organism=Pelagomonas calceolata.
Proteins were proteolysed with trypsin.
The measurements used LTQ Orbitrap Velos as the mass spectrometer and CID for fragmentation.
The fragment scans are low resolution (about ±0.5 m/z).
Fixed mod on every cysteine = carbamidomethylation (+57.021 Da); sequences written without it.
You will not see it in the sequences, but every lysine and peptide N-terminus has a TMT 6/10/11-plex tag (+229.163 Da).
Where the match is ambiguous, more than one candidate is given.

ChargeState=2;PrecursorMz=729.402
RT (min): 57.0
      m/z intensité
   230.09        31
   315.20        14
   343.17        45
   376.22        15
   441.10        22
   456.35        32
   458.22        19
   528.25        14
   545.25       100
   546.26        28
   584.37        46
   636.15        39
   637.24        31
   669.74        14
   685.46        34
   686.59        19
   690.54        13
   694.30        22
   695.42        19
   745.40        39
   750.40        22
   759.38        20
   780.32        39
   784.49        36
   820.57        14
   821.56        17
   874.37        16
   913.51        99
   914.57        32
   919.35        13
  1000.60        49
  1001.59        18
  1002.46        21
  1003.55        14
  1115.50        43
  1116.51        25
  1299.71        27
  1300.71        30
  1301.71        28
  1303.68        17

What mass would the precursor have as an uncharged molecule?
M = (m/z − 1.00728) × 2 = 1456.789 Da.

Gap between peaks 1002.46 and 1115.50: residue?
Subtraction gives 113.04, which matches the residue mass of leucine or isoleucine (L/I) (113.08).

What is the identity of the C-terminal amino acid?
That is arginine (R).

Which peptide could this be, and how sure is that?
LLQEAESPWR (prob. 0.99)

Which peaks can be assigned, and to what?
315.20: a1
343.17: b1 or y2-H2O
456.35: b2
458.22: y3
528.25: y4-NH3
545.25: y4
546.26: y4 iso1
584.37: b3
685.46: a4
745.40: y6
784.49: b5
874.37: y7
913.51: b6
914.57: b6 iso1
1000.60: b7
1001.59: b7 iso1
1002.46: y8
1003.55: y8 iso1
1115.50: y9
1116.51: y9 iso1

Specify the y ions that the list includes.
y3, y4, y6, y7, y8 and y9.

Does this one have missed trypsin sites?
Missed sites: 0.